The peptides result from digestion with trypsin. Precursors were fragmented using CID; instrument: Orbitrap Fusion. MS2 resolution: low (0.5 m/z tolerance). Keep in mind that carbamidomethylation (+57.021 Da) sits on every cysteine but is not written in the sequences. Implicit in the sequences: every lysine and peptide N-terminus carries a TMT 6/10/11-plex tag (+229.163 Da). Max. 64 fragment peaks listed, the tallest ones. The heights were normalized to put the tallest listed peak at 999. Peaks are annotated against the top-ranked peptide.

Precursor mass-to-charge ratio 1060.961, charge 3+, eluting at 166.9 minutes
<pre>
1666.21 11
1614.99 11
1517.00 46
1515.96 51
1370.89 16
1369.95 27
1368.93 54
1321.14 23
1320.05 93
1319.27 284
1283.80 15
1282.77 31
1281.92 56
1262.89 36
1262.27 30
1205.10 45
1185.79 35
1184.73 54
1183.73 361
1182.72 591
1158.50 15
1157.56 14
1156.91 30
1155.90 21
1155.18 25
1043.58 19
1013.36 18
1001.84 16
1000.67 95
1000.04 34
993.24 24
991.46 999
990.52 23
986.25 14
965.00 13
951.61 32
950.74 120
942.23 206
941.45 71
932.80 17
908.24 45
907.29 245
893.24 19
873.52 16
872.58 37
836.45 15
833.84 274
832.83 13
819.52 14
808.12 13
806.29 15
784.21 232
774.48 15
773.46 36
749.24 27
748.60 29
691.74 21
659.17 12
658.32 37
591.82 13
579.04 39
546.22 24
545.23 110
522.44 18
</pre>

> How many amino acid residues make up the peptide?
Peptide length = 25 residues.

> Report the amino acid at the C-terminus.
The residue is arginine (R).

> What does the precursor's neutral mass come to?
A neutral mass of 3179.861 Da follows from (m/z − 1.00728) × 3.

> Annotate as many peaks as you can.
545.23 = y5, 658.32 = y6, 773.46 = y7, 872.58 = y8, 1182.72 = y11, 1281.92 = y12, 1368.93 = y13, 1515.96 = y14, 1614.99 = y15, 1156.91 = b6, 579.04 = b6(2+), 748.60 = b9(2+), 784.21 = b10(2+), 833.84 = b11(2+), 907.29 = b12(2+), 950.74 = b13(2+), 1155.18 = b17(2+), 1205.10 = b18(2+), 1262.27 = b19(2+), 1319.27 = b20(2+), 991.46 = b14-H2O(2+), 546.22 = y5 M+1, 659.17 = y6 M+1, 774.48 = y7 M+1, 873.52 = y8 M+1, 1183.73 = y11 M+1, 1282.77 = y12 M+1, 1369.95 = y13 M+1, 1517.00 = y14 M+1

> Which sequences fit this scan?
1. KTLEILPELAVFSVPNVVDIPTATR	99%

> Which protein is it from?
CCT-theta (PAPYR_2880, A0ABQ8UNA1), residues 126 to 150.

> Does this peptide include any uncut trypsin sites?
1, C-terminal to K1.